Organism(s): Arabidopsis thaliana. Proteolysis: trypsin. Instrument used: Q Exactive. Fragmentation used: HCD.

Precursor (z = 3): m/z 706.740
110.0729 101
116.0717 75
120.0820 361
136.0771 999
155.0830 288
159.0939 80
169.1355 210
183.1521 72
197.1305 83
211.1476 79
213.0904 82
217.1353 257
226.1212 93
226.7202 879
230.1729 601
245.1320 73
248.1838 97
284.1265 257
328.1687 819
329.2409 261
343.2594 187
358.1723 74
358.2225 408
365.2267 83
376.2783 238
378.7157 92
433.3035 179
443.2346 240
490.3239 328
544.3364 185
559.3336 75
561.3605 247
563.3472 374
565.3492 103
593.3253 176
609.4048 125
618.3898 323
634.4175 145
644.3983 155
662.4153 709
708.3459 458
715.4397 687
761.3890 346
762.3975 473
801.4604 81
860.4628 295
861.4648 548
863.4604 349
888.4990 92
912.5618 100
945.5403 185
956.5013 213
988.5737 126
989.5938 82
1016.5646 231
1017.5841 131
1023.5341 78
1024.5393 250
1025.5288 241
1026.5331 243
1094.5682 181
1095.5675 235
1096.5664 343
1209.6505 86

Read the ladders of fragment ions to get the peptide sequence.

Charge 3+ and m/z 706.740 put the neutral mass of the precursor at 2117.198 Da.

y series (read from the C-terminus; start 19.018, water plus a proton):
y1 376.2783: +357.2605 = K(+229.16)
y2 433.3035: +57.0252 = G
y3 490.3239: +57.0204 = G
y4 561.3605: +71.0366 = A
y5 618.3898: +57.0293 = G
y6 715.4397: +97.0499 = P
What is left from the last y ion to MH+: 1402.77 = a gap, left open

b ions: N-terminus first, starting mass one proton (1.007):
b1 329.2409: +328.2336 = V with the terminal +229.16
b ion 761.3890: +432.1481 = a gap, left open
b ion 860.4628: +99.0738 = V
b ion 1023.5341: +163.0713 = Y
b ion 1094.5682: +71.0341 = A

b 1094.5682 plus y 715.4397 differs from the neutral mass plus two protons by 309.20 = a gap, left open

The steps fix (tmt)-V[432.1481 Da]VYA[309.20 Da]PGAGGK(tmt), where a mass stands for residues that they leave open.

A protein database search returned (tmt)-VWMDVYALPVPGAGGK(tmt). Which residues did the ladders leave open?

432.1481: WMD, 432.147 by calculation
309.20: LPV, 309.205 by calculation
Calculated mass 2117.175 Da; observed 2117.198 Da.

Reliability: 0.99
Identified fragments: {"y(1)": 376.2783, "y(2)": 433.3035, "y(3)": 490.3239, "y(4)": 561.3605, "y(5)": 618.3898, "y(6)": 715.4397, "y(6)(2+)": 358.2225, "b(1)": 329.2409, "b(4)": 761.3890, "b(5)": 860.4628, "b(6)": 1023.5341, "b(7)": 1094.5682, "y(4)-17": 544.3364, "internal PGA": 226.1212, "imm. Y": 136.0771, "imm. W": 159.0939, "intact tag": 230.1729, "b(7)+i": 1095.5675}